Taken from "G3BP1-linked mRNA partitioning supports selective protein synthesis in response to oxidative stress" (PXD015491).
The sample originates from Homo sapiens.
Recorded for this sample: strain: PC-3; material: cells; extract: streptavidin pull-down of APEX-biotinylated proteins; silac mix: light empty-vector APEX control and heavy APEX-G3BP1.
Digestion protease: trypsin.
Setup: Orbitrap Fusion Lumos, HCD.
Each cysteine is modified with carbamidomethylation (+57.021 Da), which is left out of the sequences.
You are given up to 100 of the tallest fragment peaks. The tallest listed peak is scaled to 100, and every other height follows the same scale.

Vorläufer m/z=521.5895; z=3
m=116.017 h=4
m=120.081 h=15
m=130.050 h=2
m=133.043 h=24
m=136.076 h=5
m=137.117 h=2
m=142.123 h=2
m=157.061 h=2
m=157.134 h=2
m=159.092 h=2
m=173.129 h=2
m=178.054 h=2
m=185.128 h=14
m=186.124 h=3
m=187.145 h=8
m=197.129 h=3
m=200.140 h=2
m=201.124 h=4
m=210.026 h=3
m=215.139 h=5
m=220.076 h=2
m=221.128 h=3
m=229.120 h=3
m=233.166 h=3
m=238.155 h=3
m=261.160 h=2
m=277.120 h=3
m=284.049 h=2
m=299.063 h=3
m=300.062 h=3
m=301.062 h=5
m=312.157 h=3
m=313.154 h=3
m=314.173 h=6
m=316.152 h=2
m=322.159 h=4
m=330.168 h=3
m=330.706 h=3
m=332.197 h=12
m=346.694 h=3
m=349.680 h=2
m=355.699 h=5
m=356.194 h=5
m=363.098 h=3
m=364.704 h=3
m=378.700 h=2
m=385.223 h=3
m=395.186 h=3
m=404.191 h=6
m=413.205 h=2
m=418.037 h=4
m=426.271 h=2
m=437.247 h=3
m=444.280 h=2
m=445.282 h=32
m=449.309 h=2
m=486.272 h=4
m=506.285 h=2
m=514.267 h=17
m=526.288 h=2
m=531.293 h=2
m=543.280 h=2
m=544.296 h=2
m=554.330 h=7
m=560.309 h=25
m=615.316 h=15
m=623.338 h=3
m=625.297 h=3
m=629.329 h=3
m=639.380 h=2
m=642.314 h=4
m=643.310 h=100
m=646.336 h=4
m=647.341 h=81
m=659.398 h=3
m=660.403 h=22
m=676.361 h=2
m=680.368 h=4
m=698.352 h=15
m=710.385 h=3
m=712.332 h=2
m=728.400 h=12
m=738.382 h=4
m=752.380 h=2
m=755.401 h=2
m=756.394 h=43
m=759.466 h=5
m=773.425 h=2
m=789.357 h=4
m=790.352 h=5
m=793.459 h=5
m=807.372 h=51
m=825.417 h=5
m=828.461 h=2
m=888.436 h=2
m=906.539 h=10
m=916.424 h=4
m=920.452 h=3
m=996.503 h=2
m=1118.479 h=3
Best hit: AR[Label:13C(6)15N(4)]FEELCSDLFR[Label:13C(6)15N(4)] [0.99]
Modified residues: a heavy SILAC label on R2 and a heavy SILAC label on R12
Elemental formula: C55[13C]12H103N11[15N]8O21S
Mass error: +0.3 ppm
Explained intensity: 70%
Order not fixed by the main ion series: A1-R2
Assigned peaks: 120.081 (immonium F) | 133.043 (immonium C(cam)) | 185.128 (y1) | 201.124 (internal-DL-CO) | 221.128 (b2-NH3) | 229.120 (internal-DL) | 233.166 (internal-LF-CO) | 238.155 (b2) | 261.160 (internal-LF) | 277.120 (internal-FE) | 313.154 (b5-H2O^2+) | 316.152 (internal-SDL) | 322.159 (b5^2+) | 332.197 (y2) | 363.098 (internal-CSD) | 378.700 (b6^2+) | 385.223 (b3) | 395.186 (y6-H2O^2+) | 404.191 (y6^2+) | 445.282 (y3) | 486.272 (a4) | 514.267 (b4) | 543.280 (y4-NH3) | 560.309 (y4) | 615.316 (a5) | 625.297 (b5-H2O) | 629.329 (y5-H2O) | 643.310 (b5) | 647.341 (y5) | 728.400 (a6) | 738.382 (b6-H2O) | 756.394 (b6) | 789.357 (y6-H2O) | 790.352 (y6-NH3) | 807.372 (y6) | 888.436 (a7) | 916.424 (b7) | 920.452 (y7) | 1118.479 (b9)